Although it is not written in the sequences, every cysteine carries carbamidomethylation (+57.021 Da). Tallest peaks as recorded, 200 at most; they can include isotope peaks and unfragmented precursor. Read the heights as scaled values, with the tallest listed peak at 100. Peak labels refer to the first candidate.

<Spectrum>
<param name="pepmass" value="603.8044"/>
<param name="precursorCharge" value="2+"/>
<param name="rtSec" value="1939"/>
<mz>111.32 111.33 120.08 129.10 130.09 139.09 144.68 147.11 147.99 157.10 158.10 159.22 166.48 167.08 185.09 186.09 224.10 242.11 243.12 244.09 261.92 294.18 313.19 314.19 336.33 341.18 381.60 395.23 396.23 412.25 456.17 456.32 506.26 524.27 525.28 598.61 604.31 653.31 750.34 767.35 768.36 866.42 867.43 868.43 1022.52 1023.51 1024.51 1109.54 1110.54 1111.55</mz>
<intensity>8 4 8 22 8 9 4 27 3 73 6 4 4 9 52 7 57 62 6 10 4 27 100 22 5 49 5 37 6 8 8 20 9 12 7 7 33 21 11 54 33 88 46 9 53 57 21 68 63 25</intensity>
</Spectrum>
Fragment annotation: 147.11 y1 +K; 294.18 y2 +F; 395.23 y3 +T; 524.27 y4 +E; 653.31 y5 +E; 767.35 y6 +N; 866.42 y7 +V; 1022.52 y9 +GV; 1109.54 y10 +S; 185.09 b2 +PS; 242.11 b3 +G; 341.18 b4 +V; 129.10 y1-H2O; 130.09 y1-NH3; 506.26 y4-H2O; 750.34 y6-NH3; 167.08 b2-H2O; 224.10 b3-H2O; 157.10 a2; 313.19 a4; 244.09 NE internal; 120.08 Imm-F; 158.10 a2 isotope; 186.09 b2 isotope; 243.12 b3 isotope; 314.19 a4 isotope; 396.23 y3 isotope; 525.28 y4 isotope; 768.36 y6 isotope; 867.43 y7 isotope; 868.43 y7 2nd isotope; 1023.51 y9 isotope; 1024.51 y9 2nd isotope; 1110.54 y10 isotope; 1111.55 y10 2nd isotope
ID: PSGVVNEETFK
Match probability: 0.99
Modifications: none; Molecular formula: C53H83N13O19; Precursor error: +1.2 ppm; Matched intensity: 90%; Protein: Kv channel-interacting protein 4 (KCNIP4, Q6PIL6); Protein positions: 99-109; Protein's organism: Homo sapiens; Stretches of unproven order: none

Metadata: The sample originates from Homo sapiens. The fragments were produced by HCD.